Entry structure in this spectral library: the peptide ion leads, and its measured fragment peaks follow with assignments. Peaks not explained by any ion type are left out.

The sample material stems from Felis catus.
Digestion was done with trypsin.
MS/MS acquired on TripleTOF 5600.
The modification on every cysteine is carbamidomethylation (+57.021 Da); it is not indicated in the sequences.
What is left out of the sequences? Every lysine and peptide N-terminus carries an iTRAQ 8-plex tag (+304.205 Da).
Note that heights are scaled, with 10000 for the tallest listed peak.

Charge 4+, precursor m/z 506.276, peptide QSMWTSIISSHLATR
110.071  1863 <imm. H>
159.092  10000 <imm. W>
175.117  1984 <y1>
312.133  2246 <int SSH>
347.207  1586 <y3>
405.280  1189 <a1>
433.266  6235 <b1>
460.290  4131 <y4>
492.307  1189 <a2>
502.296  2260 <b2-H2O>
520.312  3037 <b2>
597.355  1189 <y5>
623.360  1453 <a3>
651.337  1981 <b3>
684.373  1453 <y6>
771.411  3594 <y7>
866.476  1189 <y8-H2O>
884.506  2981 <y8>
Match confidence: 99%

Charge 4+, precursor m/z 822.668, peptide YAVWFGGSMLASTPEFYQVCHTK
104.053  704 <imm. M>
136.075  732 <imm. Y>
159.091  2661 <imm. W>
199.110  1138 <int TP>
205.099  556 <int FG>
227.105  2766 <int PE>
292.132  699 <int YQ>
305.211  761 <tag ion>
451.314  1954 <y1>
468.272  3442 <b1>
539.309  4287 <b2>
552.370  2299 <y2>
610.389  1826 <a3>
638.383  10000 <b3>
689.433  1527 <y3>
824.463  733 <b4>
849.466  2316 <y4>
948.523  644 <y5>
971.528  1100 <b5>
1028.550  1044 <b6>
1058.590  765 <y6-H2O>
1076.583  654 <y6>
1085.573  872 <b7>
1144.604  566 <a8>
1154.595  2438 <b8-H2O>
1172.608  2122 <b8>
1239.655  805 <y7>
1303.634  544 <b9>
1386.723  781 <y8>
1612.822  822 <y10>
Match confidence: 99%